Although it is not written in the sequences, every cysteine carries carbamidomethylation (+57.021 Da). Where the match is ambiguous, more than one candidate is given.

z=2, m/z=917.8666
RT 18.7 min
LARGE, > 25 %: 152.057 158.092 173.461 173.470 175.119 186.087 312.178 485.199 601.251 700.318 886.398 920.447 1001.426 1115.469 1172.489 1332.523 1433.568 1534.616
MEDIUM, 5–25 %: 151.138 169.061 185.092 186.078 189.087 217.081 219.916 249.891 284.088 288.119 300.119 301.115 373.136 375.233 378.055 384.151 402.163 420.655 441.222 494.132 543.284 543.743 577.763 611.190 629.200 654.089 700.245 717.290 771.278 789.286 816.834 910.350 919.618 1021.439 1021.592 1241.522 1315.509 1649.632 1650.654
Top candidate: NADTTCGNDWVCEHR
Confidence: 99%
Monoisotopic mass: 1833.7159 Da
Precursor error: +1.5 ppm
Bonds covered: 13 of 14
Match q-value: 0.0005
Observed mass: 1833.719 Da
Specificity: one end was not made by the enzyme
Peaks accounted for: 158.092 is a2 | 169.061 is b2-NH3 | 175.119 is y1 | 186.087 is b2 | 189.087 is int DT-CO | 217.081 is int DT | 284.088 is b3-NH3 | 288.119 is int ADT | 301.115 is b3 | 312.178 is y2 | 384.151 is b4-H2O | 402.163 is b4 | 441.222 is y3 | 485.199 is b5-H2O | 601.251 is y4 | 700.318 is y5 | 717.290 is y11^2 | 886.398 is y6 | 1001.426 is y7 | 1115.469 is y8 | 1172.489 is y9 | 1332.523 is y10 | 1433.568 is y11 | 1534.616 is y12 | 1649.632 is y13

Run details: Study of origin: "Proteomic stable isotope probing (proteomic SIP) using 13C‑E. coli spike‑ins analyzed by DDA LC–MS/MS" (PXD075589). Recorded for this sample: organism: mouse gut microbiome with Escherichia coli spike-in; material: feces peptides spiked with E. coli peptides; treatment: 13C-labeled E. coli peptide spike-in; dose: 2 atom% 13C. The proteins had been digested by trypsin. Run on Orbitrap Fusion, fragmented with HCD.